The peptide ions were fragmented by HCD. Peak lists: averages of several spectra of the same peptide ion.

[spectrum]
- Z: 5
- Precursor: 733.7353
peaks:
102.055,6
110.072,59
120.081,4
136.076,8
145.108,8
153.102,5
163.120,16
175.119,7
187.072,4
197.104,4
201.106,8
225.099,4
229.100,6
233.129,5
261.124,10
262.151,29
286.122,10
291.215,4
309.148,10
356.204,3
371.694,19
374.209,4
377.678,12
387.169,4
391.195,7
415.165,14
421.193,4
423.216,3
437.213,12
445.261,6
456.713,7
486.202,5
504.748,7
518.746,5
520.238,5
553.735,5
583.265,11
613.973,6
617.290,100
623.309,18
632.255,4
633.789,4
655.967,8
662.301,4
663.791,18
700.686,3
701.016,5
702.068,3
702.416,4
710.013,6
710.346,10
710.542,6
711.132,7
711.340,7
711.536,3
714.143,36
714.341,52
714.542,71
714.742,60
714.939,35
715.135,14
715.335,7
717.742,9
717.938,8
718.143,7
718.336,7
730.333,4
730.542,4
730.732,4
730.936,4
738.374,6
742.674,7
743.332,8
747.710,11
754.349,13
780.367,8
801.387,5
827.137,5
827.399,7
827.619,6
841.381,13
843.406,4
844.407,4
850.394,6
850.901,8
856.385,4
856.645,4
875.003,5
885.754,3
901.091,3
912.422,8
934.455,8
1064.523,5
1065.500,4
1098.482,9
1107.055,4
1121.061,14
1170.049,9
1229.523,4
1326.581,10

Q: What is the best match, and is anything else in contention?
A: (+144.10)-GSRPMS(+79.97)MYETGSGQK(+144.10)PYLPMGEASHPEESR
Confidence: 95%
Other possibilities: (+144.10)-GS(+79.97)RPMSMYETGSGQK(+144.10)PYLPMGEASHPEESR (confidence 5%)
The doubt is over which residue is modified.

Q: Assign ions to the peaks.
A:
| m/z | ion |
|---|---|
| 175.119 | y1 |
| 262.151 | y2 |
| 391.195 | y3 |
| 520.238 | y4 |
| 617.290 | y5 |
| 309.148 | y5(2+) |
| 754.349 | y6 |
| 377.678 | y6(2+) |
| 841.381 | y7 |
| 421.193 | y7(2+) |
| 912.422 | y8 |
| 456.713 | y8(2+) |
| 1098.482 | y10 |
| 1229.523 | y11 |
| 1326.581 | y12 |
| 663.791 | y12(2+) |
| 850.394 | y15(2+) |
| 700.686 | y17(3+) |
| 801.387 | y21(3+) |
| 844.407 | y22(3+) |
| 445.261 | b3 |
| 486.202 | b7(2+) |
| 632.255 | b9(2+) |
| 655.967 | b15(3+) |
| 742.674 | b17(3+) |
| 1170.049 | b18(2+) |
| 780.367 | b18(3+) |
| 371.694 | b6-H3PO4(2+) |
| 437.213 | b7-H3PO4(2+) |
| 518.746 | b8-H3PO4(2+) |
| 583.265 | b9-H3PO4(2+) |
| 633.789 | b10-H3PO4(2+) |
| 662.301 | b11-H3PO4(2+) |
| 934.455 | b15-H3PO4(2+) |
| 1064.523 | b17-H3PO4(2+) |
| 1121.061 | b18-H3PO4(2+) |
| 714.143 | parent-H3PO4(5+) |
| 730.333 | parent-NH3(5+) |
| 187.072 | internal-GE |
| 197.104 | internal-SH-CO |
| 201.106 | internal-PM-CO |
| 225.099 | internal-SH |
| 229.100 | internal-PM |
| 233.129 | internal-PY-CO |
| 261.124 | internal-PY |
| 286.122 | internal-PMG |
| 374.209 | internal-PYL |
| 415.165 | internal-PMGE |
| 102.055 | Imm-E |
| 110.072 | Imm-H |
| 136.076 | Imm-Y |
| 145.108 | tag ion |
| 701.016 | y17(3+) iso1 |
| 714.341 | parent-H3PO4(5+) iso1 |
| 714.542 | parent-H3PO4(5+) iso2 |
| 714.742 | parent-H3PO4(5+) iso3 |
| 730.542 | parent-NH3(5+) iso1 |
| 730.732 | parent-NH3(5+) iso2 |
| 730.936 | parent-NH3(5+) iso3 |
| 850.901 | y15(2+) iso1 |

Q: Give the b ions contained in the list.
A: b3, b7, b9, b15, b17 and b18.